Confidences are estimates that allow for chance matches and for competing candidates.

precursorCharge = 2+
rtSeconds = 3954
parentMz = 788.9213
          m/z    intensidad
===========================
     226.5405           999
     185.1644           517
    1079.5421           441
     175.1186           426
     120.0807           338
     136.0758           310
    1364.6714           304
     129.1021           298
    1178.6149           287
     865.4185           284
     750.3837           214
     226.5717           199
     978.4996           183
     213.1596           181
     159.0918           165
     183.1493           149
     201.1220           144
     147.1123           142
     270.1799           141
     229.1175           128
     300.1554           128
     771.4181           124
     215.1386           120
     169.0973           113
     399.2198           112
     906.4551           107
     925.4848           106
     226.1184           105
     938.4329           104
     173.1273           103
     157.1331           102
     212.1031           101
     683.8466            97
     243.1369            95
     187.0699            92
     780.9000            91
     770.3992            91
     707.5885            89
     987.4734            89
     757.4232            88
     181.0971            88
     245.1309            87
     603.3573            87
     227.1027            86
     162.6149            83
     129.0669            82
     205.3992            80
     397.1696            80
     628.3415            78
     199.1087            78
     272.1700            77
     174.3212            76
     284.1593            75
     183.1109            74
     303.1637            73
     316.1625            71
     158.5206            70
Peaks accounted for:
| m/z | ion |
|---|---|
| 136.08 | imm(Y) |
| 175.12 | y1 |
| 185.16 | a2 |
| 213.16 | b2 |
| 270.18 | b3 |
| 300.16 | IGE internal |
| 399.22 | b4 |
| 750.38 | y7 |
| 865.42 | y8 |
| 978.50 | y9 |
| 1079.54 | y10 |
| 1178.61 | y11 |
| 1364.67 | y13 |
Best match: VIGEVTLDQVYGGAR [confident, 99%]
Modified residues: none | Mass error: +1.5 ppm | Intensity explained: 38% | Backbone bonds with an ion: 8 of 14 | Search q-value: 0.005 | Residues the ladder does not order: V1-I2, Q9-A14

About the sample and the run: Conditions of this sample: material: tomb wall material. The protease used was trypsin. Acquisition: HCD on Orbitrap Exploris 480.